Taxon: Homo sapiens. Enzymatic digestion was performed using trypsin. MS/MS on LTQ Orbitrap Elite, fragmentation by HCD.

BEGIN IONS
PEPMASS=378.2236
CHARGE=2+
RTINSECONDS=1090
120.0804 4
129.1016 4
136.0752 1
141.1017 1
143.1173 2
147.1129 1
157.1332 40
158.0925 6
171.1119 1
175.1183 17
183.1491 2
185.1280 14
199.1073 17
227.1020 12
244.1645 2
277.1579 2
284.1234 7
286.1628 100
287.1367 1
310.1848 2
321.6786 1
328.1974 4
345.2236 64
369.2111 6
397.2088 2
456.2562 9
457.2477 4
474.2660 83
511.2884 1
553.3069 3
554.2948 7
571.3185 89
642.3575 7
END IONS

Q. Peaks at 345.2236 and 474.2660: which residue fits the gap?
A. With a residue mass of 129.0426, glutamate (E) matches the gap of 129.0424.

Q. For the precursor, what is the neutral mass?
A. Using (m/z − 1.00728) × 2, the mass is 754.433 Da.

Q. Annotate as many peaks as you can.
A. 143.1173 int GL-CO | 157.1332 a2 | 158.0925 y1-NH3 | 171.1119 int GL | 175.1183 y1 | 185.1280 b2 | 199.1073 int PE-CO | 227.1020 int PE | 277.1579 y5-H2O²⁺ | 284.1234 int PEG | 286.1628 y5²⁺ | 321.6786 y6²⁺ | 328.1974 y3-NH3 | 345.2236 y3 | 397.2088 int PEGL | 456.2562 y4-H2O | 474.2660 y4 | 553.3069 y5-H2O | 554.2948 y5-NH3 | 571.3185 y5 | 642.3575 y6

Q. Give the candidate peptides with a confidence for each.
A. LAPEGLR, very high, 98%

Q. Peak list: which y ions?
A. y1, y3, y4, y5 and y6.